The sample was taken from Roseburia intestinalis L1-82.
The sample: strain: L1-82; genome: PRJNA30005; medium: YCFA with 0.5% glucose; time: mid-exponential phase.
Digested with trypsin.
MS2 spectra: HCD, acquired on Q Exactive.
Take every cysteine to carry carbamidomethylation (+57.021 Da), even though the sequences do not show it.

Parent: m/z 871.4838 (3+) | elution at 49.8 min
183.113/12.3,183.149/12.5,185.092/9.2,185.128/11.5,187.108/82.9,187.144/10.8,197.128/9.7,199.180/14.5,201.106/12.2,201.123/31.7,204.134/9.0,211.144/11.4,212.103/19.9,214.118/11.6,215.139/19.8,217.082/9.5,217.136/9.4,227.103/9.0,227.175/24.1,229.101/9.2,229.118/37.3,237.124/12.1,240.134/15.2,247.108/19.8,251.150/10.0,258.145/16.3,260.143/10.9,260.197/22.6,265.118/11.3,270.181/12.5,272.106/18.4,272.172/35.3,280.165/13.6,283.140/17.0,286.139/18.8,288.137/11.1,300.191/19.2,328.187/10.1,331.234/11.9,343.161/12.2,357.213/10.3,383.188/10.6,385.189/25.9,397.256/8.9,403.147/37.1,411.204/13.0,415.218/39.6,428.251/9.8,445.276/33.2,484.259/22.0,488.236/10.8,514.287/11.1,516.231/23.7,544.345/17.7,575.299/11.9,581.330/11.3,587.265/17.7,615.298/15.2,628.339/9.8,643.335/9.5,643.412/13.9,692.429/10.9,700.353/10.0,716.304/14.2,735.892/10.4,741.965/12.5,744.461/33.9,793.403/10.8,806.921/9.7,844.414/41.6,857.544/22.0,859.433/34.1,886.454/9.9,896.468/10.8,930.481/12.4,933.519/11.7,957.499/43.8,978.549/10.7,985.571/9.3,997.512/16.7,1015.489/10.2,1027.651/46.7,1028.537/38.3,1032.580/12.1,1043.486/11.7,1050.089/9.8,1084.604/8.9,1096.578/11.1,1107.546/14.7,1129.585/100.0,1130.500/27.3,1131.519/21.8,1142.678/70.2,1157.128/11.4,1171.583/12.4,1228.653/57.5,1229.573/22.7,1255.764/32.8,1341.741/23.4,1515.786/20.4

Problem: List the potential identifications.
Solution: SVIDVEKDEDVKLN[Deamidated]GLITVVNALK (near certain)

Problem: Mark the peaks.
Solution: {"187.108": "b2", "260.197": "y2", "286.139": "LN[Deamidated]G internal", "300.191": "b3", "328.187": "VID internal", "331.234": "y3", "357.213": "VEK internal", "415.218": "b4", "428.251": "y4-NH3", "445.276": "y4", "514.287": "b5", "544.345": "y5", "615.298": "b11++", "643.335": "b6", "643.412": "y6", "692.429": "y13++", "735.892": "b13++", "741.965": "y14++", "744.461": "y7", "793.403": "b14++", "857.544": "y8", "886.454": "b8", "985.571": "y18++", "1015.489": "b9", "1027.651": "y10", "1050.089": "y19++", "1142.678": "y11", "1157.128": "y21++", "1255.764": "y12"}

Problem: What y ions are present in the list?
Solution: y2, y3, y4, y5, y6, y7, y8, y10, y11, y12, y13, y14, y18, y19 and y21.

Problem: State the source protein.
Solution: Zinc-binding GTPase YeiR (yeiR_2, A0AAQ2UBZ6), residues 104 to 127; the same sequence is also encoded elsewhere (other genes: 1).

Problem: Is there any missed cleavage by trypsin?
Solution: 2, C-terminal to K7 and K12.